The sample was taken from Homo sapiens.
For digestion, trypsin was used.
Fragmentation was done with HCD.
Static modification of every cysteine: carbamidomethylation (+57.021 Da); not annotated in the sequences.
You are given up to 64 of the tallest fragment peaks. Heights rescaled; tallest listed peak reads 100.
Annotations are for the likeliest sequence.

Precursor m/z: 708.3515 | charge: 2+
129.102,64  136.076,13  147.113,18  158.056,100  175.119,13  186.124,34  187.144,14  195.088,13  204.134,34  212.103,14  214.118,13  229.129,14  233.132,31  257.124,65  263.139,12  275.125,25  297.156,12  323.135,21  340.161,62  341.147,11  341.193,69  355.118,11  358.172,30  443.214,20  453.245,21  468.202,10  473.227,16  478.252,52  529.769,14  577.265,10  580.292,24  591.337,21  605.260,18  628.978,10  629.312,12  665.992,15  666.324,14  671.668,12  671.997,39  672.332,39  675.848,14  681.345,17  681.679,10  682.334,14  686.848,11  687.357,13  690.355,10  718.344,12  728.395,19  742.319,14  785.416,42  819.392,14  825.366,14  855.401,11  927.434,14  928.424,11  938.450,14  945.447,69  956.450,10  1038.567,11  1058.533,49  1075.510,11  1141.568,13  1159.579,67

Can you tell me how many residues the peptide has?
The peptide has 12 residues.

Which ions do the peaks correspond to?
y1 +K at 147.113 | y2 +G at 204.134 | y3 +H at 341.193 | y4 +H at 478.252 | y5 +L at 591.337 | y6 +H at 728.395 | y7 +G at 785.416 | y8 +C at 945.447 | y8^2+ at 473.227 | y9 +L at 1058.533 | y9^2+ at 529.769 | y10 +T at 1159.579 | y10^2+ at 580.292 | b1 +[+43.0058]-N at 158.056 | b2 +V at 257.124 | b3 +T at 358.172 | b7 at 825.366 | b8 +L at 938.450 | b9 +H at 1075.510 | y1-H2O at 129.102 | y2-H2O at 186.124 | y8-NH3 at 928.424 | y10-H2O at 1141.568 | b3-H2O at 340.161 | b3-NH3 at 341.147 | b4-H2O at 453.245 | a2 at 229.129 | internal-GH at 195.088 | internal-HH at 275.125 | internal-CGH at 355.118 | internal-LCGH at 468.202

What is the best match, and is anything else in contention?
[+43.0058]-NVTLCGHLHHGK (0.99)

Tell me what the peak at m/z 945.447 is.
The annotation at m/z 945.447 is y8, which stands for the last 8 residues (CGHLHHGK), charge 1+.